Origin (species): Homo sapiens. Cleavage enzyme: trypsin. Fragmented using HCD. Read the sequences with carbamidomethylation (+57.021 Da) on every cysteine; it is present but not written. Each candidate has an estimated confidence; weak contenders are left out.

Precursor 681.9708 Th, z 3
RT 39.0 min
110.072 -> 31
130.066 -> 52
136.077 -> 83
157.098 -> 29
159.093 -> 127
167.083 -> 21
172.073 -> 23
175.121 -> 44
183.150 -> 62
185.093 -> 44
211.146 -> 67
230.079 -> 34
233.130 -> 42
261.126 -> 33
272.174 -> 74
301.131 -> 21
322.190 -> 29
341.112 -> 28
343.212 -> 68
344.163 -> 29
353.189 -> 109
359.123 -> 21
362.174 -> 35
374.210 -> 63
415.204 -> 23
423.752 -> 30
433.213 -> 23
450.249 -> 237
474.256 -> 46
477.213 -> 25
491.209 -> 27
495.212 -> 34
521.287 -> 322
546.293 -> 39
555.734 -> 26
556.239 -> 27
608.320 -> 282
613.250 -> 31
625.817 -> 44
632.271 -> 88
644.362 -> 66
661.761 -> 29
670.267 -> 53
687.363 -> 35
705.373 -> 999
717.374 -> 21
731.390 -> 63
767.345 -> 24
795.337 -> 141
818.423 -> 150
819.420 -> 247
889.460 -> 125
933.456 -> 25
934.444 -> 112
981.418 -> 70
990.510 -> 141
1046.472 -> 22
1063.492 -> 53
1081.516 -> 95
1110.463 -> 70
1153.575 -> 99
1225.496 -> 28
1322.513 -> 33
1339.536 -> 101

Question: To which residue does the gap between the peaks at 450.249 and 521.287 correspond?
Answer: They sit 71.038 apart, and that matches alanine (A) (residue mass 71.037).

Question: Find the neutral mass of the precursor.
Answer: The neutral mass is 2042.891 Da, from (m/z − 1.00728) × 3.

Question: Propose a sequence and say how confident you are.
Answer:
* GNWHHYWEN[Deamidated]NPSAGAFR | 0.98

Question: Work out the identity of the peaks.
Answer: [(110.072, "imm H"), (136.077, "imm Y"), (157.098, "PS-CO internal"), (159.093, "imm W"), (167.083, "PS-H2O internal"), (172.073, "b2"), (175.121, "y1"), (185.093, "PS internal"), (230.079, "N[Deamidated]N internal"), (301.131, "NW internal"), (322.190, "y2"), (341.112, "EN[Deamidated]N-H2O internal"), (353.189, "y7++"), (359.123, "EN[Deamidated]N internal"), (450.249, "y4"), (491.209, "b7++"), (495.212, "b4"), (521.287, "y5"), (555.734, "b8++"), (556.239, "b8++ iso1"), (608.320, "y6"), (613.250, "b9++"), (632.271, "b5"), (661.761, "b10-NH3++"), (670.267, "b10++"), (687.363, "y7-H2O"), (705.373, "y7"), (767.345, "a6"), (795.337, "b6"), (819.420, "y8"), (934.444, "y9"), (981.418, "b7"), (1046.472, "y10-NH3"), (1063.492, "y10"), (1110.463, "b8"), (1225.496, "b9"), (1322.513, "b10-NH3"), (1339.536, "b10")]

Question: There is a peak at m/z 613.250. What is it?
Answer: m/z 613.250: b9++, the first 9 residues (GNWHHYWEN), charge 2+.

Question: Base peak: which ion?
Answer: The peak at m/z 705.373 comes from y7, that is, the last 7 residues (PSAGAFR), charge 1+.